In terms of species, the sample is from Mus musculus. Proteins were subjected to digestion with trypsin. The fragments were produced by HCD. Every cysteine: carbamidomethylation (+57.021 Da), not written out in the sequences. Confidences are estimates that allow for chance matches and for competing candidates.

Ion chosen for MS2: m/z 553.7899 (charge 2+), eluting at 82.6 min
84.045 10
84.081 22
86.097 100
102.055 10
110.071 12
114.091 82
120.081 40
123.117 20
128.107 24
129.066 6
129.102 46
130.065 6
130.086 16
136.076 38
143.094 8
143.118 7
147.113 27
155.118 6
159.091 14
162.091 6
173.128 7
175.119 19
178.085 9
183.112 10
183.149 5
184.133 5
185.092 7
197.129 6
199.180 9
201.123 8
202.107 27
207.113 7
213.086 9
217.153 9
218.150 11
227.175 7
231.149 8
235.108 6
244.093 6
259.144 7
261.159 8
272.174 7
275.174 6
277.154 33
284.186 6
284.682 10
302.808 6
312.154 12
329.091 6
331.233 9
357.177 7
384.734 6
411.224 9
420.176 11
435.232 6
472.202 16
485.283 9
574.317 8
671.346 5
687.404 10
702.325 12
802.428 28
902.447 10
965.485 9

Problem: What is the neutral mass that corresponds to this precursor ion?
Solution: The m/z less the proton mass (1.00728), all multiplied by 2, is 1105.565 Da.

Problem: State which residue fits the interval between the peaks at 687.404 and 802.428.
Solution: The distance between the peaks is 115.024, which fits the residue mass of aspartate (D), 115.027.

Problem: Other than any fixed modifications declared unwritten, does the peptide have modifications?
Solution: Yes. What should be reported: acetylation on the N-terminus.

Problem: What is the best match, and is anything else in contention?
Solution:
1. [+42.0106]-VYDLNEIAK | 0.85

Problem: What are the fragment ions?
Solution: 147.11: y1, 218.15: y2, 331.23: y3, 574.32: y5, 687.40: y6, 802.43: y7, 965.49: y8, 420.18: b3, 129.10: y1-H2O, 130.09: y1-NH3, 201.12: y2-NH3, 114.09: a1, 277.15: a2, 244.09: int(NE), 357.18: int(LNE), 472.20: int(DLNE), 84.05: immonium E-H2O, 84.08: immonium K-NH3, 86.10: immonium L/I, 102.06: immonium E, 136.08: immonium Y